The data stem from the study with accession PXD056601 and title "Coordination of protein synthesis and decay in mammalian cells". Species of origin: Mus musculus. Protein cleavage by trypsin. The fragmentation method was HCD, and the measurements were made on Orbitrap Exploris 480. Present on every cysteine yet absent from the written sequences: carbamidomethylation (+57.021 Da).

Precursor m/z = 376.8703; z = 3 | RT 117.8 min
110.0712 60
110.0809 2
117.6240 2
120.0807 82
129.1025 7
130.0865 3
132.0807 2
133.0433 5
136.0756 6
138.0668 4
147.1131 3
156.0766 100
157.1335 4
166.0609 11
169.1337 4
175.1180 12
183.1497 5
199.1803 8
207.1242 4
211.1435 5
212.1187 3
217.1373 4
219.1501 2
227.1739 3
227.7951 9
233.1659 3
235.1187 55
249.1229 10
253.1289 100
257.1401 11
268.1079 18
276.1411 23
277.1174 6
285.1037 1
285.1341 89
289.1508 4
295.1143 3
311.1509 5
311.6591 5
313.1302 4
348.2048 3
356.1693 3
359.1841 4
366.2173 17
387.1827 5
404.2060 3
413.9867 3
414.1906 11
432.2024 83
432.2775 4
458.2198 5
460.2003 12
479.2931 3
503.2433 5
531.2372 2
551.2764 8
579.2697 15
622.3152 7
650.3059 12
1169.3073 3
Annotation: 156.0766 (y1) | 253.1289 (y2) | 479.2931 (y4) | 285.1341 (b2) | 432.2024 (b3) | 579.2697 (b4) | 650.3059 (b5) | 138.0668 (y1-H2O) | 235.1187 (y2-H2O) | 348.2048 (y3-H2O) | 414.1906 (b3-H2O) | 257.1401 (a2) | 404.2060 (a3) | 551.2764 (a4) | 622.3152 (a5) | 183.1497 (int LP-CO) | 199.1803 (int LL-CO) | 211.1435 (int LP) | 227.1739 (int LL) | 110.0712 (imm(H)) | 120.0807 (imm(F))
Sequence: FHFFALLPH
ID confidence: confident, 99%
Other contenders: none close
Formula: C59H77N13O10
Calculated monoisotopic mass: 1127.5916 Da
Precursor mass error: -2.3 ppm
Matched intensity: 74%
Bonds covered: 6 of 8
From protein: Protein arginine methyltransferase NDUFAF7, mitochondrial (Ndufaf7, Q9CWG8)
Position in protein: 397-405
Species: Mus musculus
Precursor neutral mass: 1127.589 Da
Termini: one end was not made by the enzyme